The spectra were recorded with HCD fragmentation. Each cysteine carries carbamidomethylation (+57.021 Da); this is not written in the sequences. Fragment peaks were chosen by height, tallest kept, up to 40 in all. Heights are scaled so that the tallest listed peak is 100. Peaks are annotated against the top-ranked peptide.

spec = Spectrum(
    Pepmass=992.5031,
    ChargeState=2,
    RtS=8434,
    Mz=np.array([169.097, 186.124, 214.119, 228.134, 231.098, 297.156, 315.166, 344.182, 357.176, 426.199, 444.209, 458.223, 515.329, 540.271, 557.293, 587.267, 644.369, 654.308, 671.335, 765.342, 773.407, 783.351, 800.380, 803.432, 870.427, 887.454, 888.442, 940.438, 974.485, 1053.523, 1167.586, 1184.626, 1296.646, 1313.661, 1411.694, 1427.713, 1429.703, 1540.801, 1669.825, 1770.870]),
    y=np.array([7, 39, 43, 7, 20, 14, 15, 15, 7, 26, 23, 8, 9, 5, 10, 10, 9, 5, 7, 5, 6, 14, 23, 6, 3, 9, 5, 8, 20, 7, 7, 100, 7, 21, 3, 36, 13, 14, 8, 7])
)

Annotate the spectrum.
515.329: y4; 644.369: y5 +E; 773.407: y6 +E; 887.454: y7 +N; 974.485: y8 +S; 1184.626: y10 +PL; 1313.661: y11 +E; 1427.713: y12 +N; 1540.801: y13 +L; 1669.825: y14 +E; 1770.870: y15 +T; 214.119: b2 +NV; 315.166: b3 +T; 444.209: b4 +E; 557.293: b5 +L; 671.335: b6 +N; 800.380: b7 +E; 870.427: b15++; 1167.586: y10-NH3; 1296.646: y11-NH3; 297.156: b3-H2O; 426.199: b4-H2O; 540.271: b5-NH3; 654.308: b6-NH3; 783.351: b7-NH3; 186.124: a2; 228.134: int. LN; 231.098: int. TE; 344.182: int. TEL; 357.176: int. ELN; 458.223: int. TELN

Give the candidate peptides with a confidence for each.
1. NVTELNEPLSNEERNLL | 99%

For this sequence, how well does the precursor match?
The computed m/z is 992.5027; the error is therefore +0.4 ppm.

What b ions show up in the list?
b2, b3, b4, b5, b6, b7 and b15.

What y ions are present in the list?
y4, y5, y6, y7, y8, y10, y11, y12, y13, y14 and y15.

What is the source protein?
14-3-3 protein gamma (YWHAG, P61981), residues 29 to 45.